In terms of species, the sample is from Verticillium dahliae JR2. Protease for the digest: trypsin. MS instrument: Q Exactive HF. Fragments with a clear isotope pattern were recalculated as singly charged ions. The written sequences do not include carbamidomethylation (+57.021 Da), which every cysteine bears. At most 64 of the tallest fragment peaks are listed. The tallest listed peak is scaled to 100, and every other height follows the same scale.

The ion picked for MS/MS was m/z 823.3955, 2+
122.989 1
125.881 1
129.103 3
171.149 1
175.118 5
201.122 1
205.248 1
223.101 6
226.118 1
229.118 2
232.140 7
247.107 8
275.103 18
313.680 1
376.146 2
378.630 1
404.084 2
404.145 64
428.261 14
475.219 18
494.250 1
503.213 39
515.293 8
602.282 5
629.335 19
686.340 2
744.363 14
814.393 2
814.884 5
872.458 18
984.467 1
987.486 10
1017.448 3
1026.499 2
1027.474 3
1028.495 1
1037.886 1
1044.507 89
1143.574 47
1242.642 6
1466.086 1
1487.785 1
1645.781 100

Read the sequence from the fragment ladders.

The precursor ion (m/z 823.3955, charge 2+) has a neutral mass of 1644.776 Da.

The y ions, taken from the C-terminus, build up from water plus a proton (19.018):
y1 175.118: +156.100 = R
y2 232.140: +57.022 = G
y4 428.261: +196.121 = tentatively P + V, order unknown
y5 515.293: +87.032 = S
y6 629.335: +114.042 = N
y7 744.363: +115.028 = D
y8 872.458: +128.095 = K
y9 987.486: +115.028 = D
y10 1044.507: +57.021 = G
y11 1143.574: +99.067 = V
y12 1242.642: +99.068 = V
Final y -> MH+: 403.14 = an unassigned stretch

b series, N-terminal end first, starting from the mass of a proton (1.007):
b? 275.103: +274.096 = an unassigned stretch
b? 404.145: +129.042 = E
b? 503.213: +99.068 = V
b? 602.282: +99.069 = V
b? 1017.448: +415.166 = an unassigned stretch

These steps get as far as (274.096 Da)EVVGDKDNS(196.121 Da)GR, leaving the gaps open.

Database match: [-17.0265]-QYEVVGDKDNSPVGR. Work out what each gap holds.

The gap of 274.096 is [-17.0265]-QY, calculated 274.095.
The gap of 196.121 is PV, calculated 196.121.
The peptide's calculated mass is 1644.774 Da.

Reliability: 99%
Ions assigned: prec = 1645.781; y10 = 1044.507; b3 = 404.145; y11 = 1143.574; b4 = 503.213; y6 = 629.335; a4 = 475.219; y8 = 872.458; b2 = 275.103; y7 = 744.363; y4 = 428.261; y9 = 987.486; y5 = 515.293; a2 = 247.107; y2 = 232.140; y12 = 1242.642; b5 = 602.282; prec-NH3++ = 814.884; y1 = 175.118; y10-NH3 = 1027.474; b9 = 1017.448; a3 = 376.146; prec-H2O++ = 814.393; EV internal = 229.118; y10-H2O = 1026.499; y13++ = 686.340; EV-CO internal = 201.122; y9++ = 494.250